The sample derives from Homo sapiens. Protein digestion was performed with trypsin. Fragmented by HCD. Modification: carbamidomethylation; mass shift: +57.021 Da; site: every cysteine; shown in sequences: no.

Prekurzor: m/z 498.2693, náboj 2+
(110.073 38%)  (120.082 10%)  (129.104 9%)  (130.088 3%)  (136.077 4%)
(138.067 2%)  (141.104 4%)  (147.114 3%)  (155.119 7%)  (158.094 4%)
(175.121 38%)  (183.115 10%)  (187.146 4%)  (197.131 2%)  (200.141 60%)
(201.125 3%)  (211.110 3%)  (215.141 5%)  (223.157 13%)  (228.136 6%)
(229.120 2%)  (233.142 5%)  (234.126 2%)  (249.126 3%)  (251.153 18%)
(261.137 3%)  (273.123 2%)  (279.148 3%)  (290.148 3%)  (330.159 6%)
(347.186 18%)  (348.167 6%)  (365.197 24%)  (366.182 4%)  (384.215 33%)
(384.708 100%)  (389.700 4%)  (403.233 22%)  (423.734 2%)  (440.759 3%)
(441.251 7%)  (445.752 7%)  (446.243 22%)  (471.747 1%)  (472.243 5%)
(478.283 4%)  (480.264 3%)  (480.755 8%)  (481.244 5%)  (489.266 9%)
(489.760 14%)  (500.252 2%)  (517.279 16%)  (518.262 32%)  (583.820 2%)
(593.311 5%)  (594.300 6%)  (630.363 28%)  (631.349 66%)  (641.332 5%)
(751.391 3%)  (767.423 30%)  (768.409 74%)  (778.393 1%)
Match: NIHLN(+0.98)LDR (99%)
Elemental formula: C42H70N14O14 | Error: +4.5 ppm | Matched intensity: 68% | Bonds covered: 7 of 7
Peak labels:
(110.073 38%)(immonium H)  (120.082 10%)(?)  (129.104 9%)(?)  (130.088 3%)(?)  (136.077 4%)(?)
(138.067 2%)(?)  (141.104 4%)(?)  (147.114 3%)(?)  (155.119 7%)(?)  (158.094 4%)(y1-17)
(175.121 38%)(y1)  (183.115 10%)(?)  (187.146 4%)(?)  (197.131 2%)(?)  (200.141 60%)(a2)
(201.125 3%)(int LN(+0.98)-28)  (211.110 3%)(b2-17)  (215.141 5%)(?)  (223.157 13%)(int IH-28)  (228.136 6%)(b2)
(229.120 2%)(int LN(+0.98))  (233.142 5%)(?)  (234.126 2%)(?)  (249.126 3%)(?)  (251.153 18%)(int IH)
(261.137 3%)(?)  (273.123 2%)(y2-17)  (279.148 3%)(?)  (290.148 3%)(y2)  (330.159 6%)(?)
(347.186 18%)(b3-18)  (348.167 6%)(b3-17)  (365.197 24%)(b3)  (366.182 4%)(int HLN(+0.98))  (384.215 33%)(?)
(384.708 100%)(y6(2+))  (389.700 4%)(?)  (403.233 22%)(y3)  (423.734 2%)(?)  (440.759 3%)(?)
(441.251 7%)(y7(2+))  (445.752 7%)(?)  (446.243 22%)(?)  (471.747 1%)(?)  (472.243 5%)(?)
(478.283 4%)(b4)  (480.264 3%)(?)  (480.755 8%)(?)  (481.244 5%)(?)  (489.266 9%)(precursor-18(2+))
(489.760 14%)(precursor-17(2+))  (500.252 2%)(y4-18)  (517.279 16%)(?)  (518.262 32%)(y4)  (583.820 2%)(?)
(593.311 5%)(b5)  (594.300 6%)(?)  (630.363 28%)(?)  (631.349 66%)(y5)  (641.332 5%)(?)
(751.391 3%)(?)  (767.423 30%)(?)  (768.409 74%)(y6)  (778.393 1%)(?)